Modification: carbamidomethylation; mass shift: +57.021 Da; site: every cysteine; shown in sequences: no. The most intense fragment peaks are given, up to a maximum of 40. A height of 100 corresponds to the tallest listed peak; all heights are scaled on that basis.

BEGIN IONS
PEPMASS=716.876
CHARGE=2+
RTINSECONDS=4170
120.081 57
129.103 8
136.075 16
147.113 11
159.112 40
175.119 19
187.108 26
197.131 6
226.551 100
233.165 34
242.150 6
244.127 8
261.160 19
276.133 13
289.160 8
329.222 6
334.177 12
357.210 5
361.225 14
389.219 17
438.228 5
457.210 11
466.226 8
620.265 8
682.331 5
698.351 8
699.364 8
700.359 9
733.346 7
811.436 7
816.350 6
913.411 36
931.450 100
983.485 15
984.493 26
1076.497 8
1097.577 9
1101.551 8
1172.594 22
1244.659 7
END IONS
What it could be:
* IFAGLPTLSENDR: secure
Elemental formula: C63H101N17O21
Calculated monoisotopic mass: 1431.7358 Da
Bonds covered: 7 of 12
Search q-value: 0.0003
From protein: SURF4-domain-containing protein (FOMPIDRAFT_1025053, S8DWD9)
Residues the ladder does not order: I1-F2, P6-T7, S9-D12
Labelled peaks: 120.081 is imm. F, 175.119 is y1, 233.165 is a2, 242.150 is AGL internal, 261.160 is b2, 276.133 is FAG internal, 361.225 is a4, 389.219 is b4, 466.226 is y8(2+), 620.265 is y5, 733.346 is y6, 931.450 is y8, 1101.551 is y10, 1172.594 is y11

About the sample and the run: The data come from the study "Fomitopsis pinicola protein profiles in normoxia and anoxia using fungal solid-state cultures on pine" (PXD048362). The sample was prepared from Fomitopsis pinicola. Digestion: trypsin. Run on Orbitrap Exploris 480.